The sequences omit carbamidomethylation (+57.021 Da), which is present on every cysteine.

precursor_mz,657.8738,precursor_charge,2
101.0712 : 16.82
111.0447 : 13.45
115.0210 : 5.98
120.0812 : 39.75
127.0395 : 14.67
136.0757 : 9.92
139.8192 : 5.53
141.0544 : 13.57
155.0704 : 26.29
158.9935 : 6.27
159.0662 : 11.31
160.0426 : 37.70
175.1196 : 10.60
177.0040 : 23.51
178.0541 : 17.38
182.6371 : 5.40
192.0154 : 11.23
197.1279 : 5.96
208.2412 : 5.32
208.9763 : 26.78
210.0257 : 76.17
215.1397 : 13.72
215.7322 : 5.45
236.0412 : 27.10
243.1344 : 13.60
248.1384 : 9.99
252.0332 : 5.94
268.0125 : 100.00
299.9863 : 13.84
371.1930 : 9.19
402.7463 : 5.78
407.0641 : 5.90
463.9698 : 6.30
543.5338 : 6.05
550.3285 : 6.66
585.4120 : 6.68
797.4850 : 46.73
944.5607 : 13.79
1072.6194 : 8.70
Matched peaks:
| m/z | ion |
|---|---|
| 175.12 | y1 |
| 585.41 | y5 |
| 797.49 | y7 |
| 944.56 | y8 |
| 1072.62 | y9 |
| 243.13 | b2 |
| 371.19 | b3 |
| 215.14 | a2 |
| 101.07 | immonium Q |
| 120.08 | immonium F |
Assignment: IEQFPDLLIAR - 99%
Modified residues: none
Elemental formula: C61H99N15O17
Bonds covered: 5 of 10
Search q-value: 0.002
Residues whose order the peaks leave open: I1-E2, P5-D6, L7-A10

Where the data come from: The digesting enzyme was trypsin. Instrument: Orbitrap Fusion. The peak lists were processed by MaxQuant, which moves fragments of known charge to their 1+ m/z.